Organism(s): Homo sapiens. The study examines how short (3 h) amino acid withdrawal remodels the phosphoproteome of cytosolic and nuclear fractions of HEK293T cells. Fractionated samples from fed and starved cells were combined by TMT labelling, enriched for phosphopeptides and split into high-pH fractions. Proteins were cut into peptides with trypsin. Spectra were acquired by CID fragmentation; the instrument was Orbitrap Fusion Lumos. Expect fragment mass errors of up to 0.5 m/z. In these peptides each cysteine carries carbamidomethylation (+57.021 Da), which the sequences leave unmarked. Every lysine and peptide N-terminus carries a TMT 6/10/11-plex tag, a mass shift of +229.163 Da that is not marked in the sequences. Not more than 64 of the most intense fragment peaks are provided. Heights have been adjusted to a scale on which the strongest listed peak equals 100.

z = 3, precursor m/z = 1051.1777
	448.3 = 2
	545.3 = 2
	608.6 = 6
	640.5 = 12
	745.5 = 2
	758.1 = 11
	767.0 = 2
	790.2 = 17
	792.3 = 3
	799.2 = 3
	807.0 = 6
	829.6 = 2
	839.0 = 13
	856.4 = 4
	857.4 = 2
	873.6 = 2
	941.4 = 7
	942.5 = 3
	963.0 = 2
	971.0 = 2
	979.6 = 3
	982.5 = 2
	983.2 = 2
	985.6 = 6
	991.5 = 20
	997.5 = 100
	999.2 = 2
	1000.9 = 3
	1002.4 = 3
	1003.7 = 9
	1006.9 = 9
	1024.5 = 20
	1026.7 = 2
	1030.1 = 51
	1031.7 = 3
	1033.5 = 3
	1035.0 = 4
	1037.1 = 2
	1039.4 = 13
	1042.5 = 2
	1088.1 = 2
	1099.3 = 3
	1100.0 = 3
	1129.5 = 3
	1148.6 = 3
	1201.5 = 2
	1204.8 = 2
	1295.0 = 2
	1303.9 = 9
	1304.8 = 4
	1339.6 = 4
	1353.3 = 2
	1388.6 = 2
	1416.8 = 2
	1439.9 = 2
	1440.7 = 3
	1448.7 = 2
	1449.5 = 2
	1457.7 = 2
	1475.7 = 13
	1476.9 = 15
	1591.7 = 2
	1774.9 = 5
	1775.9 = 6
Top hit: M[Oxidation]APTPIPTRS[Phospho]PSDSSTASTPVAEQIER (prob. 90%) / M[Oxidation]APTPIPTRSPS[Phospho]DSSTASTPVAEQIER (prob. 5%)
The fragments leave the site open.
Mods: oxidation on M1 and phosphorylation on S10
Chemical formula: C126[13C]4H217N35[15N]O50PS
Theoretical neutral mass: 3150.5107 Da
Error: +0.2 ppm
Intensity explained: 28%
Bonds covered: 8 of 26
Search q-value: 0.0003
Protein's organism: Homo sapiens
Observed mass: 3150.511 Da
Assigned peaks for the leading candidate:
	448.3 = 2 [b2]
	545.3 = 2 [unassigned]
	608.6 = 6 [unassigned]
	640.5 = 12 [b10-98^2+]
	745.5 = 2 [unassigned]
	758.1 = 11 [unassigned]
	767.0 = 2 [unassigned]
	790.2 = 17 [b13-98^2+]
	792.3 = 3 [unassigned]
	799.2 = 3 [unassigned]
	807.0 = 6 [unassigned]
	829.6 = 2 [unassigned]
	839.0 = 13 [b13^2+]
	856.4 = 4 [b6]
	857.4 = 2 [b6 13C]
	873.6 = 2 [unassigned]
	941.4 = 7 [y8]
	942.5 = 3 [y8 13C]
	963.0 = 2 [unassigned]
	971.0 = 2 [unassigned]
	979.6 = 3 [unassigned]
	982.5 = 2 [unassigned]
	983.2 = 2 [unassigned]
	985.6 = 6 [unassigned]
	991.5 = 20 [unassigned]
	997.5 = 100 [unassigned]
	999.2 = 2 [unassigned]
	1000.9 = 3 [unassigned]
	1002.4 = 3 [unassigned]
	1003.7 = 9 [unassigned]
	1006.9 = 9 [b18-98^2+]
	1024.5 = 20 [y9-18]
	1026.7 = 2 [unassigned]
	1030.1 = 51 [unassigned]
	1031.7 = 3 [unassigned]
	1033.5 = 3 [unassigned]
	1035.0 = 4 [unassigned]
	1037.1 = 2 [unassigned]
	1039.4 = 13 [unassigned]
	1042.5 = 2 [y9]
	1088.1 = 2 [unassigned]
	1099.3 = 3 [unassigned]
	1100.0 = 3 [unassigned]
	1129.5 = 3 [y10]
	1148.6 = 3 [y21^2+]
	1201.5 = 2 [unassigned]
	1204.8 = 2 [unassigned]
	1295.0 = 2 [unassigned]
	1303.9 = 9 [unassigned]
	1304.8 = 4 [unassigned]
	1339.6 = 4 [unassigned]
	1353.3 = 2 [unassigned]
	1388.6 = 2 [y13]
	1416.8 = 2 [unassigned]
	1439.9 = 2 [unassigned]
	1440.7 = 3 [b26-98^2+]
	1448.7 = 2 [unassigned]
	1449.5 = 2 [unassigned]
	1457.7 = 2 [unassigned]
	1475.7 = 13 [y14]
	1476.9 = 15 [unassigned]
	1591.7 = 2 [unassigned]
	1774.9 = 5 [y17]
	1775.9 = 6 [y17 13C]